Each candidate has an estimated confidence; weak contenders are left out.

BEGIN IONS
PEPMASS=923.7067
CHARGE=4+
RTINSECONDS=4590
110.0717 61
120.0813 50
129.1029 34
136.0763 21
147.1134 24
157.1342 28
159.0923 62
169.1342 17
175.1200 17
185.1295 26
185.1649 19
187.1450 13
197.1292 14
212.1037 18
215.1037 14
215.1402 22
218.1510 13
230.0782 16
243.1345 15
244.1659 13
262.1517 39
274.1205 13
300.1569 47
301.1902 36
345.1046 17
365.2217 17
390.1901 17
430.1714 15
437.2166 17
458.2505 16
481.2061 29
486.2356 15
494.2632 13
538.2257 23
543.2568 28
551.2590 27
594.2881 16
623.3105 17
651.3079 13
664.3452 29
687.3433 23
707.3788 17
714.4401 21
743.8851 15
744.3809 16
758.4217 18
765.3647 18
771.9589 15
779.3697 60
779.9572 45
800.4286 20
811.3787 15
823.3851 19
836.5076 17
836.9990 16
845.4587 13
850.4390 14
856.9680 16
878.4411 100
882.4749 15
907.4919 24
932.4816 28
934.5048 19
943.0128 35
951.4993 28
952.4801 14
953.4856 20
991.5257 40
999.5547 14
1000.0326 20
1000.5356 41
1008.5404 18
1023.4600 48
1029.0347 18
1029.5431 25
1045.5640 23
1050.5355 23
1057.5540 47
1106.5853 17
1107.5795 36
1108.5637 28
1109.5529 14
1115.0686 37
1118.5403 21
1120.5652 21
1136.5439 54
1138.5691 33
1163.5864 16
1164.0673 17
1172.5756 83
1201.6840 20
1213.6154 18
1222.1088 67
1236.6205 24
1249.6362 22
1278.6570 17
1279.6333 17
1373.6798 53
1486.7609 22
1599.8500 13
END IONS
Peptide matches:
1. ALDWGPGGGPDLIVDDGGDATLLIHEGVKAEEEFAK	confident, 99%
Modified residues: none; Calculated mass: 3690.8053 Da; Precursor mass error: -2.1 ppm; Matched intensity: 58%; Bonds covered: 27 of 35; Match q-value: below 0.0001; Neutral mass: 3690.798 Da
Matched peaks: 110.0717 imm(H), 120.0813 imm(F), 129.1029 y1-H2O+, 147.1134 y1+, 157.1342 a2+, 159.0923 imm(W), 185.1295 b2+, 187.1450 TL-CO internal, 197.1292 TL-H2O internal, 212.1037 GPG internal, 215.1037 VD internal, 215.1402 TL internal, 218.1510 y2+, 230.0782 DGG internal, 300.1569 b3+, 345.1046 DDGG internal, 365.2217 y3+, 437.2166 IHEG internal, 481.2061 PGGGPD internal, 486.2356 b4+, 494.2632 y4+, 543.2568 b5+, 623.3105 y5+, 687.3433 y12++, 743.8851 y13++, 744.3809 y13++ isotope, 800.4286 y14++, 811.3787 b9+, 823.3851 y7+, 856.9680 y15++, 907.4919 y16++, 934.5048 y17-NH3++, 943.0128 y17++, 991.5257 y18-H2O++, 1000.5356 y18++, 1023.4600 b11+, 1029.0347 y19++, 1029.5431 y19++ isotope, 1057.5540 y20++, 1107.5795 y10+, 1115.0686 y21++, 1118.5403 b12-H2O+, 1136.5439 b12+, 1164.0673 y22-NH3++, 1172.5756 y22++, 1222.1088 y23++, 1236.6205 y11+, 1249.6362 b13+, 1278.6570 y24++, 1373.6798 y12+, 1486.7609 y13+, 1599.8500 y14+

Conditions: Protein digestion was performed with trypsin. Acquired with HCD fragmentation.